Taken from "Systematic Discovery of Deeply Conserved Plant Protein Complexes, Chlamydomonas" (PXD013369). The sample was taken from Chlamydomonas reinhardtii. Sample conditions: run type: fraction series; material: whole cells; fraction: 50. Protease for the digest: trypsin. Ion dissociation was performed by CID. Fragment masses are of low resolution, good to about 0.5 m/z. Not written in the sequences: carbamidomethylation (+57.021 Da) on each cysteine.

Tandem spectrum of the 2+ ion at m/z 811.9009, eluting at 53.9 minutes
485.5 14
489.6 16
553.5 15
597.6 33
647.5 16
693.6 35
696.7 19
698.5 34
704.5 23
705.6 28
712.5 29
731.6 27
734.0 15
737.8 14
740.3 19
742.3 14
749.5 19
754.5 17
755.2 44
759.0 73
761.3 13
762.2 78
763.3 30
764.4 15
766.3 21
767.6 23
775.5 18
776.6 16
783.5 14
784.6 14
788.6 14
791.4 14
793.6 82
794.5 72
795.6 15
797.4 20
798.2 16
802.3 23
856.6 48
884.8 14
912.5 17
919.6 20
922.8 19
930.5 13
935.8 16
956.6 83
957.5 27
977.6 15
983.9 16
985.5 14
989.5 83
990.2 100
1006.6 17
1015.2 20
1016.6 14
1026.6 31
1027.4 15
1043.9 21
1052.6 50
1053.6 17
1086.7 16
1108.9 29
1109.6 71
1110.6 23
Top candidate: EVGDLGPVYGFQWR (prob. 0.90)
Modified residues: none
Chemical formula: C76H107N19O21
Precursor mass error: -1.0 ppm
Bond coverage: 4 of 13
Species: Chlamydomonas reinhardtii
Precursor neutral mass: 1621.787 Da
Order taken from the database: E1-L5, P7-V8, G10-R14
Fragment ions: 693.6: y5, 856.6: y6, 1052.6: y8, 1109.6: y9, 767.6: b8, 930.5: b9, 553.5: b6-18, 749.5: b8-18, 912.5: b9-18, 1053.6: y8 iso1, 1110.6: y9 iso1